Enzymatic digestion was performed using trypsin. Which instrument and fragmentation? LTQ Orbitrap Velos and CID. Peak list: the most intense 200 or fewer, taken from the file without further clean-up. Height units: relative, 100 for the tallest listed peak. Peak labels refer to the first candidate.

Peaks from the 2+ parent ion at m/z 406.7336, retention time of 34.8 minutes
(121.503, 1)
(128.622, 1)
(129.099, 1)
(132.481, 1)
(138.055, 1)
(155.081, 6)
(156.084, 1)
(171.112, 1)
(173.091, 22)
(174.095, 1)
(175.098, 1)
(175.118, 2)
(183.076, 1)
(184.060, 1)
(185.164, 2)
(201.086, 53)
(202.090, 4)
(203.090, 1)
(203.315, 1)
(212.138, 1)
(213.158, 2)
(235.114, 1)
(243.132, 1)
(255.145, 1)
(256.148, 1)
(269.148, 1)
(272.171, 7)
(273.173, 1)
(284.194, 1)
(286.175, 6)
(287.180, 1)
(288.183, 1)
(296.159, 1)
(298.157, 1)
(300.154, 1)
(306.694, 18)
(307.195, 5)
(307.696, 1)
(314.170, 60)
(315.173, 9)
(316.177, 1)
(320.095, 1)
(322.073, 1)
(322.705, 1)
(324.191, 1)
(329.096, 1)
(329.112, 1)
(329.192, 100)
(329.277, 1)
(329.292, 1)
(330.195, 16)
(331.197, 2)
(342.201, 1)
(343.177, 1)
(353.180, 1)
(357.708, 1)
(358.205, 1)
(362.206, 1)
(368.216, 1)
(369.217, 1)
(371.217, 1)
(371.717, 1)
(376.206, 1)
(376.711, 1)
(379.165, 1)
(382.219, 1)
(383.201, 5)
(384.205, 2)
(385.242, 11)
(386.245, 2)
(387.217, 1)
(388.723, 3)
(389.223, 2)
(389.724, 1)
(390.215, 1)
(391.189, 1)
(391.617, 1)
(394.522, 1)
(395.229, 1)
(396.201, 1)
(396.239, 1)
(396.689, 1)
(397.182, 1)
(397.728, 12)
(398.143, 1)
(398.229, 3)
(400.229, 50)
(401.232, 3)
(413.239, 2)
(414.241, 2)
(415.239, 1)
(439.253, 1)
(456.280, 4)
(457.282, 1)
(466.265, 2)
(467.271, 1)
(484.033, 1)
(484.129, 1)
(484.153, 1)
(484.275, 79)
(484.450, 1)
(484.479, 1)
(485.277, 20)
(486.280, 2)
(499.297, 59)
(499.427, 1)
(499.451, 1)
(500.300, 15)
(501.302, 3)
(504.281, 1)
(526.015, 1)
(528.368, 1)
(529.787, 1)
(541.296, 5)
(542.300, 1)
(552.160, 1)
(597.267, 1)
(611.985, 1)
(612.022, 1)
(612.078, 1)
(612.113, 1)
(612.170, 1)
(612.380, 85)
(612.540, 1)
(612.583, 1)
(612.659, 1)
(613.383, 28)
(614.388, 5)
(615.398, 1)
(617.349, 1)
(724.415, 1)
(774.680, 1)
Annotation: y1 +R (175.118); y2 +P (272.171); y3 +G (329.192); y4 +A (400.229); y5 +V (499.297); y6 +I (612.380); y6(2+) (306.694); y7(2+) +E (371.217); b2 +AE (201.086); b3 +I (314.170); b4 +V (413.239); b5 +A (484.275); b6 +G (541.296); y2-17 (255.145); y4-18 (382.219); y4-17 (383.201); y7-18(2+) (362.206); b2-18 (183.076); b3-18 (296.159); b4-18 (395.229); b5-18 (466.265); a2 (173.091); a3 (286.175); a4 (385.242); a5 (456.280); parent-18(2+) (397.728); internal-GP (155.081); internal-VA (171.112); internal-IV-28 (185.164); internal-IV (213.158); internal-EI (243.132); internal-IVA (284.194); internal-EIV-18 (324.191); internal-EIV (342.201); internal-GP 13C (156.084); a2 13C (174.095); a2 13C2 (175.098); b2 13C (202.090); y2-17 13C (256.148); y2 13C (273.173); a3 13C (287.180); y6(2+) 13C (307.195); y6(2+) 13C2 (307.696); b3 13C (315.173); b3 13C2 (316.177); y3 13C (330.195); y3 13C2 (331.197); y7(2+) 13C (371.717); y4-17 13C (384.205); a4 13C (386.245); parent-18(2+) 13C (398.229); y4 13C (401.232); a5 13C (457.282); b5-18 13C (467.271); b5 13C (485.277); b5 13C2 (486.280); y5 13C (500.300); y5 13C2 (501.302); b6 13C (542.300)
Interpretation: AEIVAGPR
Match probability: 99%
PTMs: none | Error: -3.1 ppm | Bonds covered: 7 of 7 | Residues the ladder does not order: none